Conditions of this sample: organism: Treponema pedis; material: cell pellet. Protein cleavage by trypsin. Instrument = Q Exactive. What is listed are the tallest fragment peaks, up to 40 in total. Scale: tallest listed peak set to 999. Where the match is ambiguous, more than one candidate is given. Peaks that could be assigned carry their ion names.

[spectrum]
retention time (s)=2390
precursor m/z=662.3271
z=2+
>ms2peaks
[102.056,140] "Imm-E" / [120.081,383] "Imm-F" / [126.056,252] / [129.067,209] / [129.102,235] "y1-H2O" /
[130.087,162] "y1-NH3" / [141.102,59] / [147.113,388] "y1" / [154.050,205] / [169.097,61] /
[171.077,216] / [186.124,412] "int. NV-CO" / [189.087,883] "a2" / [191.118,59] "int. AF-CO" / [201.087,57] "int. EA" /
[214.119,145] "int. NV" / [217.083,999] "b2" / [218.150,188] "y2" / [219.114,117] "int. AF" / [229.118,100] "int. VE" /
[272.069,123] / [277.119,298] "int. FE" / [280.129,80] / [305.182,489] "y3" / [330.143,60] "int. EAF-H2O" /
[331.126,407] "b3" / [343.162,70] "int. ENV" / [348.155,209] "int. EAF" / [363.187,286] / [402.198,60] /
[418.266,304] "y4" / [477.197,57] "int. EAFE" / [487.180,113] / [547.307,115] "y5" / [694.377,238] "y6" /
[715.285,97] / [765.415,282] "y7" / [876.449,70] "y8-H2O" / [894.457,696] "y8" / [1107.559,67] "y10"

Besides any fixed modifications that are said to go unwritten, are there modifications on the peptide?
No modification to report.

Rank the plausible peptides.
SENVEAFELSAK
Conf.: 0.99

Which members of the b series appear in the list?
b2 and b3.

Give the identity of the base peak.
For m/z 217.083, the assignment is b2: the first 2 residues (SE), charge 1+.

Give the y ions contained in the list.
y1, y2, y3, y4, y5, y6, y7, y8 and y10.

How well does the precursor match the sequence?
From the calculated m/z, 662.3250, an error of +3.2 ppm follows.